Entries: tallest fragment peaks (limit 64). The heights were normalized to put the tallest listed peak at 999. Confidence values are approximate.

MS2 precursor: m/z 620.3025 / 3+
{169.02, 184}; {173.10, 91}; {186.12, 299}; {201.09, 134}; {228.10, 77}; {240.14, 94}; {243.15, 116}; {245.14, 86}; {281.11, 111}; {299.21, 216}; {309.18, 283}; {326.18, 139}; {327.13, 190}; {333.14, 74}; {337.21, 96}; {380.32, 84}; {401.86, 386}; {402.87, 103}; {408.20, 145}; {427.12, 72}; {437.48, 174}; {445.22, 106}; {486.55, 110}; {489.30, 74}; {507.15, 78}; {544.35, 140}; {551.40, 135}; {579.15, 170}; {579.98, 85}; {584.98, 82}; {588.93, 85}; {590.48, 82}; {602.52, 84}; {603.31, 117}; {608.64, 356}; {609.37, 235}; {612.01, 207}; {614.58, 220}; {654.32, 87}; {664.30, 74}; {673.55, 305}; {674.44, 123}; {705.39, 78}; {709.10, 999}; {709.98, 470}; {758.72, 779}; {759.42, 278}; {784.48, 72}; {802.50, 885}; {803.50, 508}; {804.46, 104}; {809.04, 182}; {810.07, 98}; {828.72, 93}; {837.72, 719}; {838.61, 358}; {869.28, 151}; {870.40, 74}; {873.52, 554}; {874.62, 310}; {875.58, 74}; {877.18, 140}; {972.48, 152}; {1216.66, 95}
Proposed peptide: ANGTVAEDEVAPSERWK, probability 99%
Molecular formula: C79H123N23O29
Monoisotopic mass: 1857.8857 Da
Precursor mass error: -0.0 ppm
Bonds covered: 13 of 16
Protein: cellulase (Ccel_0429, B8I5Z5)
Species: Ruminiclostridium cellulolyticum
Peptide ends: one end was not made by the enzyme
Order taken from the database: A1-N2, S13-E14, W16-K17
Peak assignments: b_2-NH3 169.02 | b_2 186.12 | b_3 243.15 | b_4-H2O 326.18 | b_4-NH3 327.13 | y_2 333.14 | y_6^2+ 401.86 | y_7^2+ 437.48 | y_3 489.30 | y_9^2+ 551.40 | y_10^2+ 608.64 | precursor-H2O^3+ 614.58 | y_11-H2O^2+ 664.30 | y_11^2+ 673.55 | y_5 705.39 | y_12^2+ 709.10 | y_13^2+ 758.72 | y_6-H2O 784.48 | y_6 802.50 | y_6 13C 803.50 | y_14^2+ 809.04 | y_15^2+ 837.72 | y_7 873.52 | y_7 13C 874.62 | y_8 972.48 | y_10 1216.66

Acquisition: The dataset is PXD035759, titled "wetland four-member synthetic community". Recorded for this sample: organism: Ruminiclostridium cellulolyticum + Desulfovibrio vulgaris + Methanospirillum hungatei + Methanosaeta concilii; strain: H10 + Hildenborough + JF-1 + GP6; material: cells (quad-culture cell pellet); medium: modified VM medium with 10 g/L cellulose. Enzymatic digestion was performed using trypsin. Acquisition: HCD on LTQ Orbitrap Elite. MS2 resolution: low (0.5 m/z tolerance).